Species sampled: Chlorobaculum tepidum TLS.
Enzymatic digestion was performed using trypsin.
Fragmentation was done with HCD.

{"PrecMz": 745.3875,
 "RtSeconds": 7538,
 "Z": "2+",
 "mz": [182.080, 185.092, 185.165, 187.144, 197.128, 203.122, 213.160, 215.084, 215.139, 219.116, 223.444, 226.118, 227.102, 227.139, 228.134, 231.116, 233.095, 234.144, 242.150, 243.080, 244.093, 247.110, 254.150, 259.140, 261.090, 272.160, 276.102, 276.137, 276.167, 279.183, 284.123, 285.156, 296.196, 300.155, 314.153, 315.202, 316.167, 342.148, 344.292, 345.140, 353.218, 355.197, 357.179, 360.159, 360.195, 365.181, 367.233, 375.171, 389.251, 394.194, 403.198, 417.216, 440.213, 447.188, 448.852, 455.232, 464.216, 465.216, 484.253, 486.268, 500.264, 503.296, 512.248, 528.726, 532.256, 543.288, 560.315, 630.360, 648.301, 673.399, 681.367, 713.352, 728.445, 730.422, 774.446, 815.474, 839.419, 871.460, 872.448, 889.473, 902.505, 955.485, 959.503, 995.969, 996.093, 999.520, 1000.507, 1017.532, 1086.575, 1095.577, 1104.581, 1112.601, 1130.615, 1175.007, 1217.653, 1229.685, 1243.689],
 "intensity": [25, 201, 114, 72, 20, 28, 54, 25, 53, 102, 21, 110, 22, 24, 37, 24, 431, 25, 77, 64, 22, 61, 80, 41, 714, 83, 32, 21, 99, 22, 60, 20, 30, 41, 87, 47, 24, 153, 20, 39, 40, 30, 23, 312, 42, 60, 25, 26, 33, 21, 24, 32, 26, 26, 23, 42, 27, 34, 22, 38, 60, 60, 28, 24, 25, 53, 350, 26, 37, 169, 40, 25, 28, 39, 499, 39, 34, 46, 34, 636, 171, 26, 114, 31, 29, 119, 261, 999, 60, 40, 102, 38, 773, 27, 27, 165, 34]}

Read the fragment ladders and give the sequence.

Precursor record: m/z 745.3875 | charge 2+ | neutral mass 1488.760 Da.

y series (read from the C-terminus; start 19.018, water plus a proton):
y2 276.167: +257.149 = tentatively E + K, or R + T, order unknown
y3 389.251: +113.084 = L/I
y4 503.296: +114.045 = N
y5 560.315: +57.019 = G
y6 673.399: +113.084 = L/I
y7 774.446: +101.047 = T
y8 889.473: +115.027 = D
y9 1017.532: +128.059 = Q
y10 1130.615: +113.083 = L/I
y11 1229.685: +99.070 = V
Delta (MH+ - last y): 260.08 = tentatively E + M, order unknown

b ions: N-terminus first, starting mass one proton (1.007):
b2 261.090: +260.083 = tentatively E + M, order unknown
b3 360.159: +99.069 = V

These singly charged ions give only part of the sequence: [260.083]VLQDTLGNL[257.149]. Leu and Ile weigh the same, so both are written L.

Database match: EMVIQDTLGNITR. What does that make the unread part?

- EM: calculated 260.083, observed 260.083
- TR: calculated 257.149, observed 257.149
Whole peptide: calculated 1488.761 Da, measured 1488.760.

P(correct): 99%
Peak labels: int VI-CO = 185.165, int TL-CO = 187.144, int TL-H2O = 197.128, int MV-CO = 203.122, int VI = 213.160, int TL = 215.139, int NI = 228.134, int MV = 231.116, a2+ = 233.095, int IQ = 242.150, b2-H2O+ = 243.080, int QD = 244.093, int TLG-H2O = 254.150, y2-NH3+ = 259.140, b2+ = 261.090, int TLG = 272.160, y2+ = 276.167, int LGN = 285.156, b3-H2O+ = 342.148, int QDT = 345.140, int IQD = 357.179, b3+ = 360.159, y3+ = 389.251, b4-H2O+ = 455.232, y4-NH3+ = 486.268, y9-H2O++ = 500.264, y4+ = 503.296, y5-NH3+ = 543.288, y5+ = 560.315, y6+ = 673.399, y7+ = 774.446, y8-H2O+ = 871.460, y8-NH3+ = 872.448, y8+ = 889.473, y9-H2O+ = 999.520, y9-NH3+ = 1000.507, y9+ = 1017.532, y10-H2O+ = 1112.601, y10+ = 1130.615, y11+ = 1229.685